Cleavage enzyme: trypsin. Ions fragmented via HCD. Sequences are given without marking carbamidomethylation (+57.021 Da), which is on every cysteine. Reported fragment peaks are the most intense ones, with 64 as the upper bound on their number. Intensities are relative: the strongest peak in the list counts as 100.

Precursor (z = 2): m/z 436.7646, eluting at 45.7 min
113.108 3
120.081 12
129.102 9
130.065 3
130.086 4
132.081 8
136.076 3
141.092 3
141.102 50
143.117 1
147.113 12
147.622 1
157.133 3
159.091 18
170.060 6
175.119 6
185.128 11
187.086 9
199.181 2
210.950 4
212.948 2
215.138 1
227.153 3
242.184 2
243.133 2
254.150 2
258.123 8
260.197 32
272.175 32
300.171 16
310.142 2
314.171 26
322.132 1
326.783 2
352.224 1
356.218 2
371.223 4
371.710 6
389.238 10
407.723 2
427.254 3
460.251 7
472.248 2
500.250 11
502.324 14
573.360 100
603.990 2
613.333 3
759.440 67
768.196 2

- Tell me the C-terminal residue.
  The residue is lysine (K).

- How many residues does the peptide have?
  7 residues in total.

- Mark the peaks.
  147.113 = y1 +K, 260.197 = y2 +L, 389.238 = y3 +E, 502.324 = y4 +L, 573.360 = y5 +A, 759.440 = y6 +W, 300.171 = b2 +IW, 613.333 = b5 +ALE, 129.102 = y1-H2O, 130.086 = y1-NH3, 242.184 = y2-H2O, 371.710 = y6-NH3^2, 272.175 = a2, 157.133 = int(AL-CO), 185.128 = int(AL), 215.138 = int(LE-CO), 243.133 = int(LE), 258.123 = int(WA), 314.171 = int(ALE), 356.218 = int(LEL), 427.254 = int(ALEL), 500.250 = int(WALE), 159.091 = imm(W)

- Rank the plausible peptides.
  IWALELK
Match confidence: 99%

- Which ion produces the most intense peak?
  The ion y5 accounts for m/z 573.360: the last 5 residues (ALELK), charge 1+.